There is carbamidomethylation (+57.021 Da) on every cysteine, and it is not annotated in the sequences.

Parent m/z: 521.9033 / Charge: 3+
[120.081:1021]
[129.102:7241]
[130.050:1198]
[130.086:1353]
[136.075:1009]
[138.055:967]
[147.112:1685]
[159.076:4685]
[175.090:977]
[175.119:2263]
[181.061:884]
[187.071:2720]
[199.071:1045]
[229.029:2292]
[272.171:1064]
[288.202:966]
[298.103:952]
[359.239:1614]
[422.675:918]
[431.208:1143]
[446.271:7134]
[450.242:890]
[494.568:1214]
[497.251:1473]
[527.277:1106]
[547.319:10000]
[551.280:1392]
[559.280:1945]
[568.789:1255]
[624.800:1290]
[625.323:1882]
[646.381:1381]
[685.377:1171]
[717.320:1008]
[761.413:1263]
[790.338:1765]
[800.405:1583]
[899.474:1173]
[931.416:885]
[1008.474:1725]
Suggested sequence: EDAM[+15.9949]AMVDHCLKK
Confidence in the match: 45%
Alternative assignments: EDAMAM[+15.9949]VDHCLKK, probability 40%
These differ only in where the modification sits.
Observed mass: 1562.688 Da
Identified fragments under the best match: 129.10 y1-18; 147.11 y1; 800.41 y6; 551.28 y9^2+; 130.09 y1-17; 624.80 y10^2+; 899.47 y7; 685.38 y5; 298.10 b3-18; 450.24 y7^2+

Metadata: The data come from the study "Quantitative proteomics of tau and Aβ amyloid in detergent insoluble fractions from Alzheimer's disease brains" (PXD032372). Sample species: Homo sapiens. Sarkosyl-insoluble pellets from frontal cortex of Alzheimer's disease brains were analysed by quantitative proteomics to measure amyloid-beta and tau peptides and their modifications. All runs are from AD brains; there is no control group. Sample conditions: material: frontal cortex; clinical group: Alzheimer's disease. Enzymatic digestion was performed using trypsin. How were the spectra acquired? On Orbitrap Eclipse, using HCD.